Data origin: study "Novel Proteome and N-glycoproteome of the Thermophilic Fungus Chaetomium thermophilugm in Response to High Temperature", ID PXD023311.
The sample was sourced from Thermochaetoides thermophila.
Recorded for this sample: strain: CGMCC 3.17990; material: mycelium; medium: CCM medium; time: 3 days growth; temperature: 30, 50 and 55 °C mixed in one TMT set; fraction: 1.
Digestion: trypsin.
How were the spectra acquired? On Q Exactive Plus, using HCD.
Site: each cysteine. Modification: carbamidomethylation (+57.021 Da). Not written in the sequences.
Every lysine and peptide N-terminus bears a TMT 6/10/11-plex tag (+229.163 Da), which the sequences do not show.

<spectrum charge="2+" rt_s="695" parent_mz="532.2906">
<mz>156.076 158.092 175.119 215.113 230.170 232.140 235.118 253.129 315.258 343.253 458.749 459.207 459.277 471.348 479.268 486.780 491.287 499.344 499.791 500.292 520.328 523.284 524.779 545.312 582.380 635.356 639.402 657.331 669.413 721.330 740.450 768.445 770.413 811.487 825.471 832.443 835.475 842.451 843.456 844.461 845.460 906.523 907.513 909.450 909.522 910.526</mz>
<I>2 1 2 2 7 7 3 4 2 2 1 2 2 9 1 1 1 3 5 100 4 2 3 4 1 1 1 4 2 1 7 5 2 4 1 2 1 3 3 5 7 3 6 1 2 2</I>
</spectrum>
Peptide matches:
  LGVM(+15.99)GEGR | 90%
Precursor mass error: -2.7 ppm
Intensity explained: 65%
Source protein: Oligopeptide transporter protein (CTHT_0074600, G0SI59)
Position in protein: 160-167
Stretches of unproven order: G2-V3, M4-E6
Identified fragments: 500.292: precursor-CH4SO^2 | 471.348: a3 | 232.140: y2 | 230.170: cleaved tag | 768.445: b6-CH4SO | 657.331: y7-CH4SO | 499.344: b3 | 175.119: y1 | 343.253: b1 | 315.258: a1 | 523.284: precursor-H2O^2 | 832.443: b6 | 215.113: y2-NH3 | 158.092: y1-NH3 | 582.380: b4-CH4SO | 639.402: b5-CH4SO | 825.471: b7-CH4SO | 721.330: y7